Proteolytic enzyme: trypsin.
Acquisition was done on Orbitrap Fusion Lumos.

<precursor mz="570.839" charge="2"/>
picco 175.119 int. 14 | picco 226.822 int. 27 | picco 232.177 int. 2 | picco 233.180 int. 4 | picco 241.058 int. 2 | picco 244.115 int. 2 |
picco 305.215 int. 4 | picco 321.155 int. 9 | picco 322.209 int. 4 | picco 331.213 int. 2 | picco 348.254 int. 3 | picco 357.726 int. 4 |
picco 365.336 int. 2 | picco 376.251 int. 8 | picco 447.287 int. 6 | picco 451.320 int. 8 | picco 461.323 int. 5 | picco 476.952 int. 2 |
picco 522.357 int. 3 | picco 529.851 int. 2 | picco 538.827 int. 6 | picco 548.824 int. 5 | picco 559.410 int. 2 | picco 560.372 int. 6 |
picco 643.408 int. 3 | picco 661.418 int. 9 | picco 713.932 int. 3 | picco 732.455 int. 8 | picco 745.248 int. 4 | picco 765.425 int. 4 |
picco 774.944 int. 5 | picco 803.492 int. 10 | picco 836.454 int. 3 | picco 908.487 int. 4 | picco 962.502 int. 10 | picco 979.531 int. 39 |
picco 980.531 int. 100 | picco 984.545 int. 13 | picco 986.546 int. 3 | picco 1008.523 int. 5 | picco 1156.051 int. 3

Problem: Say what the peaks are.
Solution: 175.119 = y1, 305.215 = tag ion, 321.155 = y2-NH3, 348.254 = a1, 376.251 = b1, 447.287 = b2, 560.372 = b3, 643.408 = b4-H2O, 661.418 = b4, 732.455 = b5, 765.425 = y7, 803.492 = b6

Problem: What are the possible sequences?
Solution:
  [+304.2071]-AAITAAYR [99%]

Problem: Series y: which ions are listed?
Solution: y1 and y7.

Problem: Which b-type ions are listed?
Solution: b1, b2, b3, b4, b5 and b6.